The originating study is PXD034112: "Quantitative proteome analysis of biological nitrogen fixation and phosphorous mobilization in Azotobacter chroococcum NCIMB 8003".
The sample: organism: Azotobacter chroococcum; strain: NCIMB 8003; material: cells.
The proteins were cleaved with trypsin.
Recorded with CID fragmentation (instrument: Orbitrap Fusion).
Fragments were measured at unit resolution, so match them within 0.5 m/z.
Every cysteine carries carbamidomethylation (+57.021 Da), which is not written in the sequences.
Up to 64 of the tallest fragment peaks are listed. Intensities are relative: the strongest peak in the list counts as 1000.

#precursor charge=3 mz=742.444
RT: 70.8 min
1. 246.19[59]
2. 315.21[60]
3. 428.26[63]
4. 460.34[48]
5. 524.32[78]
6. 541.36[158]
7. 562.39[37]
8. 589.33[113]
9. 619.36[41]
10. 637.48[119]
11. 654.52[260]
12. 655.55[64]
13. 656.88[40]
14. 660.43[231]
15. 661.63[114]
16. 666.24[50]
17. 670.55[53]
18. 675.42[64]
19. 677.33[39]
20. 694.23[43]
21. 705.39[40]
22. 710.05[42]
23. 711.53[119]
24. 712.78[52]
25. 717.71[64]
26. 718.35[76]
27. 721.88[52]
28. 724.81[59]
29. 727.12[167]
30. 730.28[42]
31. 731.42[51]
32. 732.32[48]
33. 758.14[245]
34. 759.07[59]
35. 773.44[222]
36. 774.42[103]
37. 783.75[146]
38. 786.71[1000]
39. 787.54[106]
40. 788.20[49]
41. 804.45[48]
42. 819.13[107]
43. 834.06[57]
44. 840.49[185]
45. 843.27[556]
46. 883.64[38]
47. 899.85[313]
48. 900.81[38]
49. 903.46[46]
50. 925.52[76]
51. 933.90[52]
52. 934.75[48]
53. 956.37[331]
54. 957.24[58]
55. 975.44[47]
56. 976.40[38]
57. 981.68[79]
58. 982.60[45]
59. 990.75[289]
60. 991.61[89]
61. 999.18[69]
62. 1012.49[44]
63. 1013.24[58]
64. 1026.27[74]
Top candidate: SNILLIGPTGSGKTLLAETLAR
Reliability: 0.99
PTMs: none | Calculated mass: 2224.2791 Da | Cleavages seen: 12 of 21 | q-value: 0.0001 | Residues whose order the peaks leave open: S1-I3, P8-T14, T19-L20
Interpreted peaks: y16++ at 786.71; y17++ at 843.27; y19++ at 956.37; y18++ at 899.85; b20++ at 990.75; b6 at 654.52; y15++ at 758.14; y6 at 660.43; y7 at 773.44; b15++ at 727.12; b5 at 541.36; b16++ at 783.75; b6-NH3 at 637.48; b7 at 711.53; y5 at 589.33; b17++ at 819.13; y7 13C at 774.42; b5-NH3 at 524.32; b21++ at 1026.27; b6 13C at 655.55; b4 at 428.26; b3 at 315.21; y2 at 246.19; b14++ at 670.55; y4 at 460.34; b18++ at 883.64